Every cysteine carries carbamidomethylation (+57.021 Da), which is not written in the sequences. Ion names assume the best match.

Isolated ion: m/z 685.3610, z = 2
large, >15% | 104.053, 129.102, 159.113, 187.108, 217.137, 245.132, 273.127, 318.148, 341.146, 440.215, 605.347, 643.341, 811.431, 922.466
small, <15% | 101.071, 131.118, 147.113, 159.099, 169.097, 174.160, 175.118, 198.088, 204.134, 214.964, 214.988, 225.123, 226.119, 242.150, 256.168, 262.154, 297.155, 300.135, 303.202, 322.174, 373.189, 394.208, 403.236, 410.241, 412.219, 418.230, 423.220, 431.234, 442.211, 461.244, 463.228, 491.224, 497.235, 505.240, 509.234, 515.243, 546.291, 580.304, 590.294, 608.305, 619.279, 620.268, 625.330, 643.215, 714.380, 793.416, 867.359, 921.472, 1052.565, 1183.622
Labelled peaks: {"147.113": "y1 +K", "204.134": "y2 +G", "303.202": "y3 +V", "418.230": "y4 +D", "546.291": "y5 +Q", "643.341": "y6 +P", "322.174": "y6++", "714.380": "y7 +A", "811.431": "y8 +P", "1052.565": "y10 +LQ", "1183.622": "y11 +M", "187.108": "b2 +SV", "318.148": "b3 +M", "431.234": "b4 +L", "129.102": "y1-H2O", "625.330": "y6-H2O", "793.416": "y8-H2O", "921.472": "y9-H2O", "922.466": "y9-NH3", "461.244": "y9-H2O++", "169.097": "b2-H2O", "300.135": "b3-H2O", "159.113": "a2", "403.236": "a4", "217.137": "ML-CO internal", "226.119": "QP internal", "242.150": "LQ internal", "245.132": "ML internal", "297.155": "QPA internal", "341.146": "PQD internal", "373.189": "MLQ internal", "394.208": "QPAP internal", "410.241": "LQPA internal", "440.215": "PQDV internal", "497.235": "PQDVG internal", "509.234": "PAPQD internal", "608.305": "PAPQDV internal", "101.071": "Q immonium", "104.053": "M immonium"}
Top hit: SVMLQPAPQDVGK - 99%
Mods: none
Elemental formula: C59H100N16O19S
Calculated monoisotopic mass: 1368.7071 Da
Mass error: +0.2 ppm
Explained intensity: 83%
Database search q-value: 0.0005
Termini: one end was not made by the enzyme

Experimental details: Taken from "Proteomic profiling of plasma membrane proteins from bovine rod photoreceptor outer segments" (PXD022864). Organisms in this study: Bos taurus and Mus musculus. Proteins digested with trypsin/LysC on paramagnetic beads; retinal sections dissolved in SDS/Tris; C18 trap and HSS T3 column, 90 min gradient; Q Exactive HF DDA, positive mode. The sample: material: retina serial section; section number: 2. enzyme=trypsin. Instrument: Q Exactive HF, HCD.